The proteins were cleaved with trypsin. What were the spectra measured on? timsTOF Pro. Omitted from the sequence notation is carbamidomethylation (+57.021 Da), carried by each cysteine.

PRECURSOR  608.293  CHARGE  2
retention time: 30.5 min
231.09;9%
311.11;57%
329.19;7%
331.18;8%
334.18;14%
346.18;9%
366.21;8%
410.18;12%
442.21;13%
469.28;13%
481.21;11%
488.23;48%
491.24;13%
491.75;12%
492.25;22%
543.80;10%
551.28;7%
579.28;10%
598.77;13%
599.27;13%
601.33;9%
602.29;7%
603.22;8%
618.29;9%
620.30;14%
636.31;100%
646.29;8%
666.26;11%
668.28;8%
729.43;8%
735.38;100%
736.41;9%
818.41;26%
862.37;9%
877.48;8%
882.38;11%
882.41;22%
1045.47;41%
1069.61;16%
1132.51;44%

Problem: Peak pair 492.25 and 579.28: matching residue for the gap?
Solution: Difference 87.03, in line with serine (S) (residue mass 87.03).

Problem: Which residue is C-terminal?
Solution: Arginine, symbol R.

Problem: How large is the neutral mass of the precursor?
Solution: Using (m/z − 1.00728) × 2, the mass is 1214.571 Da.

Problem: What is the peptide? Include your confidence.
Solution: AVYM(ox)VGSYGPR
Confidence: 99%
Not ruled out: none found

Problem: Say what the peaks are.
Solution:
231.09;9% [unknown]
311.11;57% [unknown]
329.19;7% [y3]
331.18;8% [unknown]
334.18;14% [b3]
346.18;9% [unknown]
366.21;8% [unknown]
410.18;12% [unknown]
442.21;13% [unknown]
469.28;13% [unknown]
481.21;11% [b4]
488.23;48% [unknown]
491.24;13% [unknown]
491.75;12% [unknown]
492.25;22% [y4]
543.80;10% [unknown]
551.28;7% [unknown]
579.28;10% [y5]
598.77;13% [unknown]
599.27;13% [unknown]
601.33;9% [unknown]
602.29;7% [unknown]
603.22;8% [unknown]
618.29;9% [y6-H2O]
620.30;14% [unknown]
636.31;100% [y6]
646.29;8% [unknown]
666.26;11% [unknown]
668.28;8% [unknown]
729.43;8% [unknown]
735.38;100% [y7]
736.41;9% [unknown]
818.41;26% [y8-CH4SO]
862.37;9% [unknown]
877.48;8% [unknown]
882.38;11% [unknown]
882.41;22% [y8]
1045.47;41% [y9]
1069.61;16% [unknown]
1132.51;44% [unknown]